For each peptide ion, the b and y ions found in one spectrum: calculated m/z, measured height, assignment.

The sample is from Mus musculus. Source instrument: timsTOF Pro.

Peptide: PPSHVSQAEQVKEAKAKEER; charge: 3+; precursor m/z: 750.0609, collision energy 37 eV
304.162 38 y2
402.704 52 b8++
419.204 49 b4
433.204 44 y3
518.272 41 b5
531.254 70 b10++
544.807 58 y9++
561.299 61 y4
605.304 51 b6
632.336 62 y5
658.370 63 y11++
709.357 49 b13++
733.363 46 b7
744.876 100 b14++
758.410 55 y13++
760.431 44 y6
804.400 48 b8
808.923 37 b15++
822.439 36 y14++
831.468 38 y7
844.442 54 b16++
865.955 50 y15++
915.489 8 y16++
933.442 20 b9
960.511 55 y8
973.010 47 b18++
984.019 39 y17++
1037.532 71 b19++
1061.501 28 b10
1076.061 58 y19++
1088.606 34 y9

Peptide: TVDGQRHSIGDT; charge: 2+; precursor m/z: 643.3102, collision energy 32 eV
657.331 45 b6
785.390 100 y7
794.390 67 b7
881.422 38 b8
1085.497 47 y10

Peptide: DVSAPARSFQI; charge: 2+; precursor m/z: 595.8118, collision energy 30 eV
302.135 33 b3
373.172 14 b4
407.229 5 y3
470.225 9 b5
541.262 12 b6
650.362 17 y5
697.363 11 b7
721.399 20 y6
784.395 7 b8
818.452 100 y7
889.489 25 y8
931.463 12 b9
976.521 16 y9
1059.522 18 b10

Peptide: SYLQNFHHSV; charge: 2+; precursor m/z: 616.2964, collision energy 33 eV
342.177 52 y3
364.187 26 b3
479.236 41 y4
492.245 94 b4
606.288 33 b5
626.305 46 y5
740.347 100 y6
753.357 23 b6
868.406 96 y7
890.416 30 b7
981.490 54 y8
1027.474 25 b8

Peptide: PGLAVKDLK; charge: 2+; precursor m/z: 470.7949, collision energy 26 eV
339.203 18 b4
375.224 16 y3
438.271 35 b5
503.319 28 y4
566.366 29 b6
602.387 11 y5
673.424 26 y6
681.393 37 b7
786.508 16 y7
794.477 24 b8
843.530 100 y8

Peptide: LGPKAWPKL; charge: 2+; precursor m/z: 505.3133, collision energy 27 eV
357.250 79 y3
467.298 52 b5
614.366 45 y5
653.377 55 b6
750.430 74 b7
839.514 55 y7
896.535 100 y8